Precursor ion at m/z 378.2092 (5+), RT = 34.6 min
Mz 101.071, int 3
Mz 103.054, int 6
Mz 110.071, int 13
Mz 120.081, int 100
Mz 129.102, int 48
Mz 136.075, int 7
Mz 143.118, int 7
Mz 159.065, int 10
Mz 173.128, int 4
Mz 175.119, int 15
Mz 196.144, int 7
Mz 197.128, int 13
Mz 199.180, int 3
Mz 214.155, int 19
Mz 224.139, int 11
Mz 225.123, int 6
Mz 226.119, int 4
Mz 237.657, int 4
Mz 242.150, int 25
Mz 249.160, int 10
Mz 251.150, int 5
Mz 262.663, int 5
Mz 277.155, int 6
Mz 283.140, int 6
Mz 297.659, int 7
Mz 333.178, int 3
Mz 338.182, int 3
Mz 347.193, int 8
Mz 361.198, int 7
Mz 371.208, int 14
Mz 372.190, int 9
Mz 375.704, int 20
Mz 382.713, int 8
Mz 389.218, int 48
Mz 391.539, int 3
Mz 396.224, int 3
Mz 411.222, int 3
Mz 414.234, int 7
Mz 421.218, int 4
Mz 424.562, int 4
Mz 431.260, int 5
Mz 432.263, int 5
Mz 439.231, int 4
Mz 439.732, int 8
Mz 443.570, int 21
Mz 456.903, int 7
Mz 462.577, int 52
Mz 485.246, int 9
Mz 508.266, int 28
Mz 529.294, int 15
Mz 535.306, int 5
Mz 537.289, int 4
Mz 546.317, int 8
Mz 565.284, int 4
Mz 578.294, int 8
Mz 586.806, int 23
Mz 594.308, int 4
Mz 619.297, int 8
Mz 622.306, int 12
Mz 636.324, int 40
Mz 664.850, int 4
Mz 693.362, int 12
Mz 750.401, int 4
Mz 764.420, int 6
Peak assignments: y1 175.119 | y2 361.198 | y3 508.266 | y4 636.324 | y5 764.420 | y5++ 382.713 | y7++ 529.294 | y8++ 586.806 | y8+++ 391.539 | y9+++ 424.562 | y10++ 664.850 | y10+++ 443.570 | y11++ 693.362 | y11+++ 462.577 | b2 242.150 | b3 389.218 | y4-NH3 619.297 | y8-NH3++ 578.294 | b2-H2O 224.139 | b2-NH3 225.123 | b3-H2O 371.208 | b3-NH3 372.190 | a1 101.071 | a2 214.155 | internal DRHK 537.289 | Imm-H 110.071 | Imm-F 120.081
ID: QLFLGGVDRHKQFWR (99%)
Modified residues: none | Formula: C88H131N27O20 | Theoretical neutral mass: 1886.0064 Da | Stretches of unproven order: Q1-L2, R9-H10

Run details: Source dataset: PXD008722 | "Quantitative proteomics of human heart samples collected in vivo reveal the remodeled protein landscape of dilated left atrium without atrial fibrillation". Sample organism: Homo sapiens. Recorded for this sample: material: right atrium biopsy; clinical group: mitral valve regurgitation; fraction: 6. Protease used: trypsin. MS/MS on Q Exactive, fragmentation by HCD.